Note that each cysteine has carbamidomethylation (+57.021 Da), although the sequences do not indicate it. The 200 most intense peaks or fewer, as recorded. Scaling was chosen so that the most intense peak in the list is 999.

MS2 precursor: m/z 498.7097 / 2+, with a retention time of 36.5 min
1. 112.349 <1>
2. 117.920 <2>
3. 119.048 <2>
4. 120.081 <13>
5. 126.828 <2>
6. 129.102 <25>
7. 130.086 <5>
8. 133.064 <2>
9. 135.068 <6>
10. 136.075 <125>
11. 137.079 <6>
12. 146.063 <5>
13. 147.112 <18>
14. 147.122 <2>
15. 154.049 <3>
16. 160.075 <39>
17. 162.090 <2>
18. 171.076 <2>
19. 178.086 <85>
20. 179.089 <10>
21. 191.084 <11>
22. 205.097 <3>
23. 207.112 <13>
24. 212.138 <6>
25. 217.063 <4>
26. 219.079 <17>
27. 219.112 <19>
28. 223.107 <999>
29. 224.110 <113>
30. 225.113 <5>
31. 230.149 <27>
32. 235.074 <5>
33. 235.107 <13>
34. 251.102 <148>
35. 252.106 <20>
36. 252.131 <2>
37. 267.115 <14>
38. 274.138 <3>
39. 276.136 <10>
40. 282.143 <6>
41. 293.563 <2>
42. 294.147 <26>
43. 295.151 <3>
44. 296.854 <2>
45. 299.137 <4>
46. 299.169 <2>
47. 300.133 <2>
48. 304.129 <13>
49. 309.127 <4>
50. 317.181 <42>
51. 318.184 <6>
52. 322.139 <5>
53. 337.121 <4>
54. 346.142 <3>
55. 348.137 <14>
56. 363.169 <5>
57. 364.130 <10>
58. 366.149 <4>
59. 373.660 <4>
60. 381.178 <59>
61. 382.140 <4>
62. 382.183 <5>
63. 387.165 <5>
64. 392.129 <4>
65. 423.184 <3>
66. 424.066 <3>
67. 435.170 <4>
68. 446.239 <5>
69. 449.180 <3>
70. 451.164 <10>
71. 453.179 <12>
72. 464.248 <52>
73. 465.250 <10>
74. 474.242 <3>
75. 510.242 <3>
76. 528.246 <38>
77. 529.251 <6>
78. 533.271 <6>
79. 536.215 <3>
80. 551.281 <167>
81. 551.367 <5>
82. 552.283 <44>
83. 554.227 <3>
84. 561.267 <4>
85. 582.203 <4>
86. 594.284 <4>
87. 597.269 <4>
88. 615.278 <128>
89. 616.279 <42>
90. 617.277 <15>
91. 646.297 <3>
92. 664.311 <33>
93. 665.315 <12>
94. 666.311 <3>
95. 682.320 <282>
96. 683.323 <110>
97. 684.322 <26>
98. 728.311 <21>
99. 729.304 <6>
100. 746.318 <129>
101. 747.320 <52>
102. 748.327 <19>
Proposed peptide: SYMSFSM(ox)K
Certainty: firm
Runners-up: n/a
Modified residues: oxidation on M7
Theoretical neutral mass: 995.4092 Da
Mass error: -4.4 ppm
Backbone bonds with an ion: 6 of 7
From protein: Protein FAM3D (FAM3D, Q96BQ1)
Taxon: Homo sapiens
Observed mass: 995.405 Da
Marked peaks: 120.08 = imm F, 129.10 = y1-H2O, 130.09 = y1-NH3, 136.08 = imm Y, 137.08 = imm Y isotope, 147.11 = y1, 191.08 = internal MS-CO, 207.11 = internal SF-CO, 217.06 = internal SM(ox)-H2O, 219.08 = internal MS, 223.11 = a2, 224.11 = a2 isotope, 225.11 = a2 2nd isotope, 230.15 = y2-CH4SO, 235.07 = internal SM(ox), 235.11 = internal SF, 251.10 = b2, 252.11 = b2 isotope, 276.14 = y2-H2O, 294.15 = y2, 295.15 = y2 isotope, 299.14 = y5-H2O++, 304.13 = internal SFS-H2O, 317.18 = y3-CH4SO, 318.18 = y3-CH4SO isotope, 322.14 = internal SFS, 348.14 = internal MSF-H2O, 363.17 = y3-H2O, 364.13 = b3-H2O, 366.15 = internal MSF, 373.66 = y6++, 381.18 = y3, 382.14 = b3, 382.18 = y3 isotope, 451.16 = b4-H2O, 453.18 = internal MSFS, 464.25 = y4-CH4SO, 465.25 = y4-CH4SO isotope, 510.24 = y4-H2O, 528.25 = y4, 529.25 = y4 isotope, 551.28 = y5-CH4SO, 552.28 = y5-CH4SO isotope, 597.27 = y5-H2O, 615.28 = y5, 616.28 = y5 isotope, 617.28 = y5 2nd isotope, 682.32 = y6-CH4SO, 683.32 = y6-CH4SO isotope, 684.32 = y6-CH4SO 2nd isotope, 728.31 = y6-H2O, 746.32 = y6, 747.32 = y6 isotope, 748.33 = y6 2nd isotope

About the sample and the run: Species of origin: Homo sapiens. Protein digestion was performed with trypsin. Fragmentation | HCD.